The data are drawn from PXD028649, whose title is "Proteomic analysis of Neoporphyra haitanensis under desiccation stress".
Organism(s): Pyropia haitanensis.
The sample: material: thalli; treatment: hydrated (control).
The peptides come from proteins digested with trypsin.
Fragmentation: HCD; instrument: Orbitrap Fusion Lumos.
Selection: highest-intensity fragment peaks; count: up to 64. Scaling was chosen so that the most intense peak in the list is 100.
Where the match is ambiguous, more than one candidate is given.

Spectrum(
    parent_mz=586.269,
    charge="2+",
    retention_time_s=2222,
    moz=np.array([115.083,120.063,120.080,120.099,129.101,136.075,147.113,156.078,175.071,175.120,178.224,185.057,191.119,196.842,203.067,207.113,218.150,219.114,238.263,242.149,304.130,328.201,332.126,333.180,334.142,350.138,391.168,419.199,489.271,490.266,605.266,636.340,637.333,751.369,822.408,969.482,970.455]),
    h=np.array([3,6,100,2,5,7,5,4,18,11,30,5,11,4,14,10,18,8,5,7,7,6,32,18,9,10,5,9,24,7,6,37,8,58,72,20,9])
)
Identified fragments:
| m/z | ion |
|---|---|
| 147.11 | y1 +K |
| 218.15 | y2 +A |
| 333.18 | y3 +D |
| 489.27 | y5 +GV |
| 636.34 | y6 +F |
| 751.37 | y7 +D |
| 822.41 | y8 +A |
| 969.48 | y9 +F |
| 203.07 | b2 +DS |
| 350.14 | b3 +F |
| 185.06 | b2-H2O |
| 332.13 | b3-H2O |
| 175.07 | a2 |
| 191.12 | FA-CO internal |
| 219.11 | FA internal |
| 334.14 | FAD internal |
| 391.17 | ADFG internal |
| 419.20 | DFGV internal |
| 120.08 | imm F |
Candidate: DSFADFGVDAK
Certainty: high, 99%
Modified residues: none
Elemental formula: C52H74N12O19
Calculated monoisotopic mass: 1170.5193 Da
Bond coverage: 8 of 10
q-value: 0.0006
From protein: Uncharacterized protein (I4F81_011579, A0ACC3CH62)
Neutral mass: 1170.523 Da